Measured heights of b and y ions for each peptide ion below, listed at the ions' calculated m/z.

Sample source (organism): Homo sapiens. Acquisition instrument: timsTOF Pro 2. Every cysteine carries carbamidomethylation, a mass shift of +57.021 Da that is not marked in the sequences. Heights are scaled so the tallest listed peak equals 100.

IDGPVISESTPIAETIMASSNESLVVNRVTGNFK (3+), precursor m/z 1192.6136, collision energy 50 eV
```
383.19 17 "b4"
482.26 78 "b5"
595.34 86 "b6"
665.36 21 "y6"
667.38 70 "y12^2"
821.46 43 "y7"
875.96 97 "y16^2"
898.45 17 "b9"
911.48 54 "y17^2"
999.50 36 "b10"
1133.64 49 "y10"
1184.10 100 "y22^2"
1289.17 57 "y24^2"
1339.69 16 "y25^2"
1383.21 92 "y26^2"
1447.73 32 "y27^2"
1491.25 17 "y28^2"
1547.79 35 "y29^2"
1597.32 67 "y30^2"
```

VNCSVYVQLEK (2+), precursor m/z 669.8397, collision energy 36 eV
```
214.12 68 "b2"
276.16 68 "y2"
389.24 100 "y3"
950.44 46 "b8"
1063.52 72 "b9"
1125.56 88 "y9"
1192.57 15 "b10"
```

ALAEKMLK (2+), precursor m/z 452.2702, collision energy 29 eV
```
256.17 51 "b3"
260.20 57 "y2"
391.24 100 "y3"
513.30 67 "b5"
519.33 54 "y4"
644.34 11 "b6"
648.37 73 "y5"
719.41 26 "y6"
832.50 30 "y7"
```

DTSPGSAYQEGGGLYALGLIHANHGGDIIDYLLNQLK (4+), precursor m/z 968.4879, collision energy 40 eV
```
260.20 93 "y2"
304.11 67 "b3"
364.74 28 "y6^2"
388.26 11 "y3"
458.19 24 "b5"
502.30 92 "y4"
545.22 27 "b6"
560.32 34 "y9^2"
615.38 36 "y5"
616.26 66 "b7"
728.47 34 "y6"
779.32 48 "b8"
891.53 22 "y7"
892.47 70 "y16^2"
961.00 76 "y17^2"
1006.56 24 "y8"
1017.54 63 "y18^2"
1080.02 23 "b22^2"
1093.44 26 "b11"
1102.59 100 "y20^2"
1119.64 11 "y9"
1159.14 82 "y21^2"
1194.66 10 "y22^2"
1232.72 20 "y10"
1276.19 11 "y23^2"
1320.11 53 "b27^2"
1320.57 10 "b14"
1332.73 24 "y24^2"
1347.75 25 "y11"
1389.75 39 "y26^2"
1418.26 11 "y27^2"
1461.79 27 "y13"
1482.78 23 "y28^2"
1546.81 41 "y29^2"
```

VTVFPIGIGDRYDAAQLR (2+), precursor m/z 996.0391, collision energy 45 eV
```
487.30 69 "y4"
558.34 53 "y5"
657.40 100 "b6"
992.53 71 "y8"
1433.74 34 "b13"
1544.82 19 "y14"
```

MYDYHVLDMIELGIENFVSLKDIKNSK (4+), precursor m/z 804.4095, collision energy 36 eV
```
234.14 90 "y2"
295.19 64 "y5^2"
348.19 44 "y3"
476.28 64 "y4"
516.81 11 "y9^2"
519.22 100 "b8^2"
566.34 11 "y10^2"
584.74 95 "b9^2"
589.37 10 "y5"
639.87 37 "y11^2"
641.29 10 "b10^2"
696.90 23 "y12^2"
704.39 25 "y6"
705.81 49 "b11^2"
710.26 34 "b5"
761.42 68 "y13^2"
790.86 57 "b13^2"
809.33 11 "b6"
817.96 59 "y14^2"
832.49 11 "y7"
846.47 80 "y15^2"
903.01 81 "y16^2"
922.41 11 "b7"
945.57 36 "y8"
967.53 58 "y17^2"
1032.60 43 "y9"
1037.44 12 "b8"
1089.60 32 "y19^2"
1131.67 13 "y10"
1168.48 22 "b9"
1203.65 43 "y21^2"
1281.56 21 "b10"
1410.61 72 "b11"
```

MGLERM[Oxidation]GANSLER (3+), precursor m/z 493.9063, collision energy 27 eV
```
417.25 52 "y3"
504.28 45 "y4"
525.26 36 "y9^2"
532.24 34 "b10^2"
589.78 40 "y10^2"
618.32 42 "y5"
646.32 72 "y11^2"
674.84 100 "y12^2"
734.33 10 "b6"
746.38 21 "y7"
```

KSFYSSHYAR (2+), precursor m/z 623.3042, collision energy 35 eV
```
363.20 50 "b3"
409.22 84 "y3"
526.27 52 "b4"
546.28 40 "y4"
613.30 20 "b5"
633.31 40 "y5"
720.34 82 "y6"
883.41 20 "y7"
1030.47 44 "y8"
1117.51 100 "y9"
```

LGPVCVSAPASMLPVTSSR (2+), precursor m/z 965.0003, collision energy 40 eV
```
349.18 100 "y3"
367.23 47 "b4"
527.26 72 "b5"
626.33 78 "b6"
646.35 83 "y6"
713.37 88 "b7"
759.44 19 "y7"
784.40 72 "b8"
890.48 71 "y8"
977.51 19 "y9"
1039.52 19 "b11"
1048.55 40 "y10"
1145.60 100 "y11"
1170.56 50 "b12"
1216.64 36 "y12"
1303.67 19 "y13"
1402.74 17 "y14"
1479.77 19 "b15"
1562.77 17 "y15"
1661.83 47 "y16"
```

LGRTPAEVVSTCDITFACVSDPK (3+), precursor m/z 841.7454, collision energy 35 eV
```
244.17 67 "y2"
412.73 100 "b8^2"
428.26 44 "b4"
446.22 14 "y4"
462.27 45 "b9^2"
505.79 48 "b10^2"
525.31 26 "b5"
545.29 31 "y5"
556.31 13 "b11^2"
596.35 11 "b6"
693.84 32 "b13^2"
705.32 32 "y6"
706.81 29 "y12^2"
725.39 52 "b7"
750.38 20 "b14^2"
757.34 41 "y13^2"
776.36 53 "y7"
800.85 33 "y14^2"
800.90 90 "b15^2"
824.46 33 "b8"
874.44 26 "b16^2"
923.43 44 "y8"
923.53 51 "b9"
989.97 31 "b18^2"
1010.56 41 "b10"
1024.48 25 "y9"
1111.61 28 "b11"
1137.56 29 "y10"
1252.59 23 "y11"
1271.64 26 "b12"
1386.67 11 "b13"
1412.62 24 "y12"
1499.75 11 "b14"
1600.70 56 "y14"
```

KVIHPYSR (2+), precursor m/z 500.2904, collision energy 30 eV
```
341.25 64 "b3"
425.21 9 "y3"
478.31 26 "b4"
522.27 100 "y4"
659.33 19 "y5"
772.41 8 "y6"
871.48 26 "y7"
```